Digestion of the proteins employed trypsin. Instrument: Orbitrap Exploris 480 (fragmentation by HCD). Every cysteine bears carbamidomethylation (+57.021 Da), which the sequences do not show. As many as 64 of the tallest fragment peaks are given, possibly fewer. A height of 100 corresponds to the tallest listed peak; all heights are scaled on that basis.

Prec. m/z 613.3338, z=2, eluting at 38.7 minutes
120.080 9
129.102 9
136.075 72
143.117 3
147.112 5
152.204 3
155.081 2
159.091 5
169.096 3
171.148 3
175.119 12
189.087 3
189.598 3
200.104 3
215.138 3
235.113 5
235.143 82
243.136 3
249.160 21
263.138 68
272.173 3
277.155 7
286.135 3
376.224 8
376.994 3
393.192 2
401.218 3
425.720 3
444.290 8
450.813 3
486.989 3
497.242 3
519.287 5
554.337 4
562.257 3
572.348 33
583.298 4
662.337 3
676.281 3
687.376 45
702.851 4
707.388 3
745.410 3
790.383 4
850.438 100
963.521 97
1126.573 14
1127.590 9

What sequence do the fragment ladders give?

With m/z 613.3338 and charge 2+, the precursor has a neutral mass of 1224.653 Da.

y series, read from the C-terminus, beginning at water plus a proton (19.018):
y1 175.119: +156.101 = R
y 444.290: +269.171 = a gap (could be L/I + R, in either order)
y 572.348: +128.058 = Q
y 687.376: +115.028 = D
y 850.438: +163.062 = Y
y 963.521: +113.083 = L/I
y 1126.573: +163.052 = Y
The gap from the last y ion to the whole peptide (MH+) is 99.09, which corresponds to V

Series: b; read from: N-terminus; start: a proton (1.007):
b2 263.138: +262.131 = a gap (could be V + Y, in either order)
b3 376.224: +113.086 = L/I

The steps fix VYLYDQ(269.171 Da)R, where a mass stands for residues that they leave open. L stands for leucine or isoleucine, which have the same mass.

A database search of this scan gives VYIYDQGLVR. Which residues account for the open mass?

GLV weighs 269.174, for the gap of 269.171.
The peptide's calculated mass is 1224.650 Da.

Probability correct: 0.99
Ion assignments: 136.075: Imm-Y, 175.119: y1, 235.143: a2, 249.160: int. YI-CO, 263.138: b2, 277.155: int. YI, 376.224: b3, 425.720: y7++, 444.290: y4, 572.348: y5, 687.376: y6, 850.438: y7, 963.521: y8, 1126.573: y9